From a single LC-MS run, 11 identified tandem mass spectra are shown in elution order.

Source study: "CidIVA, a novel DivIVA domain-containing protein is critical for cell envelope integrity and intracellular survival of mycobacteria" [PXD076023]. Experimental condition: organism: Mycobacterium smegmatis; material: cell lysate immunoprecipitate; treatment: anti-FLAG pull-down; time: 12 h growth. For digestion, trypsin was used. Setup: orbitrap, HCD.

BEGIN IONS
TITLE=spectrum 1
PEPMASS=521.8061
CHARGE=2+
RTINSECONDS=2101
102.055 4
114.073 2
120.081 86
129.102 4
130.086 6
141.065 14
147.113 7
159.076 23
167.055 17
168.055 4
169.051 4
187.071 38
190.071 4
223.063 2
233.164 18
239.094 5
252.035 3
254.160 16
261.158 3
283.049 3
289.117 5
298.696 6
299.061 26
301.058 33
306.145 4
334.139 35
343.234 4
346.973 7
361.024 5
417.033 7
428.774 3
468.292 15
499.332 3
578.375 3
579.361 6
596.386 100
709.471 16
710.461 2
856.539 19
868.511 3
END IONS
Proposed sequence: GEFIPRPVK (confidence 0.99)
Modified residues: none | Theoretical neutral mass: 1041.5971 Da | Precursor mass error: +0.5 ppm
Peaks accounted for: imm E at 102.06, imm F at 120.08, y1-H2O at 129.10, y1-NH3 at 130.09, y1 at 147.11, a2 at 159.08, b2 at 187.07, internal-FI-CO at 233.16, internal-PR at 254.16, internal-FI at 261.16, y5++ at 298.70, a3 at 306.15, b3 at 334.14, y3 at 343.23, y7++ at 428.77, y4 at 499.33, y5-NH3 at 579.36, y5 at 596.39, y6 at 709.47, y7 at 856.54

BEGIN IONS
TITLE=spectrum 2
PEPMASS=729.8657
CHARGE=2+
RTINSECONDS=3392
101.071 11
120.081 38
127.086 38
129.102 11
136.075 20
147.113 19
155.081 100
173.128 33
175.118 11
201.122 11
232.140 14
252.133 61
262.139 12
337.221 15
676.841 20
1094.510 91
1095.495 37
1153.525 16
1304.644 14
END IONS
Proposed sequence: GPPIPYGTEVTDGR (confidence 0.90)
Modified residues: none | Theoretical neutral mass: 1457.7151 Da | Precursor mass error: +1.2 ppm
Peaks accounted for: a2 at 127.09, imm Y at 136.08, b2 at 155.08, internal-VT-CO at 173.13, y1 at 175.12, internal-VT at 201.12, y2 at 232.14, b3 at 252.13, y10 at 1094.51, y12 at 1304.64

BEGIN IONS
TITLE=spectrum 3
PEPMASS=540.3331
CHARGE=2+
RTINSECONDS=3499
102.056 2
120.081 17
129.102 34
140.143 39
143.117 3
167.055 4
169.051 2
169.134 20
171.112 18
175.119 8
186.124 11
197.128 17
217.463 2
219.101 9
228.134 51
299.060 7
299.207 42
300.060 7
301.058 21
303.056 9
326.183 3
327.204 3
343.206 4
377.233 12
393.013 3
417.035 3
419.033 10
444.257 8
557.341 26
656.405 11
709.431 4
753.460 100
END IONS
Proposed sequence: LGGVPVITPAR (confidence 0.99)
Modified residues: none | Theoretical neutral mass: 1078.6499 Da | Precursor mass error: +1.6 ppm
Peaks accounted for: a2 at 143.12, internal-VP-CO at 169.13, b2 at 171.11, y1 at 175.12, internal-VP at 197.13, b3 at 228.13, a4 at 299.21, y3-NH3 at 326.18, b4 at 327.20, y3 at 343.21, y7++ at 377.23, y4 at 444.26, y5 at 557.34, y6 at 656.41, y7 at 753.46

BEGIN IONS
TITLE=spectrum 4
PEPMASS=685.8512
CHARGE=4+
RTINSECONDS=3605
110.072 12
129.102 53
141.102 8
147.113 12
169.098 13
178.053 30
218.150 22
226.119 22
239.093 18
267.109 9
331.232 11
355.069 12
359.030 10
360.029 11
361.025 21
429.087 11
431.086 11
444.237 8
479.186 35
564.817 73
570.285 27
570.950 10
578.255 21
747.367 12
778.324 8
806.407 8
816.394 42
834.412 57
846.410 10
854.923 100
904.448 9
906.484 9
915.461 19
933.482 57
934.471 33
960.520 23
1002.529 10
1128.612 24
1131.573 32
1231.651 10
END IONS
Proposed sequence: KGFAATGGGSVVPDEHVEALDEDKLAK (confidence 0.90)
Modified residues: none | Theoretical neutral mass: 2739.3715 Da | Precursor mass error: +1.5 ppm
Peaks accounted for: imm H at 110.07, y1-H2O at 129.10, y1 at 147.11, b2-NH3 at 169.10, y2 at 218.15, internal-EH at 267.11, y3 at 331.23, internal-PDEH at 479.19, y15+++ at 570.29, internal-PDEHV at 578.26, b9 at 747.37, y14++ at 806.41, b10-H2O at 816.39, b10 at 834.41, y15-NH3++ at 846.41, y15++ at 854.92, y16++ at 904.45, b11-H2O at 915.46, b11 at 933.48, y9 at 1002.53, y10 at 1131.57

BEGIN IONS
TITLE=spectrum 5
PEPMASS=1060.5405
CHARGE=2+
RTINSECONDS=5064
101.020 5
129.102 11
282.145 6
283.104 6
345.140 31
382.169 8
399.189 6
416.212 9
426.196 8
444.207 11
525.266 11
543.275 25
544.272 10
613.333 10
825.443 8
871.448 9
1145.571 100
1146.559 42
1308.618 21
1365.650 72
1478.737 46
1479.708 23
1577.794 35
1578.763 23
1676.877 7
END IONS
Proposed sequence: TGADVVVLGYPGGGNFTATPAR (confidence 0.90)
Modified residues: none | Theoretical neutral mass: 2119.0698 Da | Precursor mass error: -1.6 ppm
Peaks accounted for: b4 at 345.14, a5 at 416.21, b5-H2O at 426.20, b5 at 444.21, b6-H2O at 525.27, b6 at 543.28, y12 at 1145.57, y13 at 1308.62, y14 at 1365.65, y15 at 1478.74, y16 at 1577.79, y17 at 1676.88

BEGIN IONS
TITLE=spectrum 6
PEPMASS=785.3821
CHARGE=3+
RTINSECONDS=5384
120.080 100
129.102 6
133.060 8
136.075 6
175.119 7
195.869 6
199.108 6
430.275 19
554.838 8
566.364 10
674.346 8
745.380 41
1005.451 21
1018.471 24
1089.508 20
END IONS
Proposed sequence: LGSAGSPGSGSFLFADSAAEDAALR (confidence 0.90)
Modified residues: none | Theoretical neutral mass: 2353.1186 Da | Precursor mass error: +2.5 ppm
Peaks accounted for: imm F at 120.08, y1 at 175.12, y4 at 430.28, y6 at 674.35, y7 at 745.38, b12 at 1005.45, y10 at 1018.47, y11 at 1089.51

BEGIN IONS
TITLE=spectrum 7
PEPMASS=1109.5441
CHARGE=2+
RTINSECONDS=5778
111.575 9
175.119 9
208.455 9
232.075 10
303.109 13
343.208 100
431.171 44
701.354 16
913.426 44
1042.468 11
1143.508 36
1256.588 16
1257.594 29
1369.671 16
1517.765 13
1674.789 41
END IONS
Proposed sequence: C[Carbamidomethyl]AAGAISAFLLTEPDVGSDPAR (confidence 0.99)
Modified residues: carbamidomethylation on C1 | Theoretical neutral mass: 2217.0736 Da | Precursor mass error: +0.0 ppm
Peaks accounted for: y1 at 175.12, b2 at 232.08, b3 at 303.11, y3 at 343.21, b5 at 431.17, y7 at 701.35, y9 at 913.43, y10 at 1042.47, y11 at 1143.51, y12 at 1256.59, y13 at 1369.67, y16 at 1674.79

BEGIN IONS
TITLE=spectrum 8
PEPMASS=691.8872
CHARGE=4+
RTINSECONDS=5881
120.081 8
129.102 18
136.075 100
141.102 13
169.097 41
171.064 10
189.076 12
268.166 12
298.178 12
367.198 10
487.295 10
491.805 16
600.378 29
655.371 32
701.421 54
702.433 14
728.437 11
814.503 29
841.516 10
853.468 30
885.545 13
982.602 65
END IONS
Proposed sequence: SAAKPTVPTPAVAAELDYPALTLAQLR (confidence 0.90)
Modified residues: none | Theoretical neutral mass: 2763.5171 Da | Precursor mass error: +0.9 ppm
Peaks accounted for: imm Y at 136.08, internal-PA-CO at 141.10, internal-PA at 169.10, y4 at 487.30, y9++ at 491.81, y5 at 600.38, b7 at 655.37, y6 at 701.42, y7 at 814.50, b9 at 853.47, y8 at 885.55, y9 at 982.60

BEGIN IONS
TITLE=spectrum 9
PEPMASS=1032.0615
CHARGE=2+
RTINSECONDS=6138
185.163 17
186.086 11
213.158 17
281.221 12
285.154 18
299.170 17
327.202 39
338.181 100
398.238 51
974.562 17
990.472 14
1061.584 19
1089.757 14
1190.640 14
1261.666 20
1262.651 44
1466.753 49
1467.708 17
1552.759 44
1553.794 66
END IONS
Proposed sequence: IVNALSGFAESPVLIVDYR (confidence 0.90)
Modified residues: none | Theoretical neutral mass: 2062.1099 Da | Precursor mass error: -0.7 ppm
Peaks accounted for: a2 at 185.16, internal-NA at 186.09, b2 at 213.16, internal-VNA at 285.15, internal-NAL at 299.17, b3 at 327.20, y2 at 338.18, b4 at 398.24, y8 at 974.56, y9 at 1061.58, y10 at 1190.64, y11 at 1261.67

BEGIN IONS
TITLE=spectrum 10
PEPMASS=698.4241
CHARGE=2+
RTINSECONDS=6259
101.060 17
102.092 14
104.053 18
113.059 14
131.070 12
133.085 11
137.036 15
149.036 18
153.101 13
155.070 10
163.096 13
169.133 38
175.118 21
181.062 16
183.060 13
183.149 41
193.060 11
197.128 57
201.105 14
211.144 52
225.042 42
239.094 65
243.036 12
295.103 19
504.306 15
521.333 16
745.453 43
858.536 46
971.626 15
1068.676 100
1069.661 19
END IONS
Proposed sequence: VPMPIIAVSSLLR (confidence 0.99)
Modified residues: none | Theoretical neutral mass: 1394.8319 Da | Precursor mass error: +1.2 ppm
Peaks accounted for: imm M at 104.05, a2 at 169.13, y1 at 175.12, internal-PI-CO at 183.15, b2 at 197.13, internal-PI at 211.14, y7 at 745.45, y8 at 858.54, y9 at 971.63, y10 at 1068.68

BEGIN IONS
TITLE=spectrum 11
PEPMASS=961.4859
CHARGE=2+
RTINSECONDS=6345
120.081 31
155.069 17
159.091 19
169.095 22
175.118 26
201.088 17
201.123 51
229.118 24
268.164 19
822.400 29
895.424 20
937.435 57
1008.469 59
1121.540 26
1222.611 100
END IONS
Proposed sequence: DLFGPAVTLADGGFDISAR (confidence 0.90)
Modified residues: none | Theoretical neutral mass: 1920.9581 Da | Precursor mass error: -0.5 ppm
Peaks accounted for: imm F at 120.08, internal-PA at 169.10, y1 at 175.12, a2 at 201.12, b2 at 229.12, internal-PAV at 268.16, y8 at 822.40, y9 at 937.44, y10 at 1008.47, y11 at 1121.54, y12 at 1222.61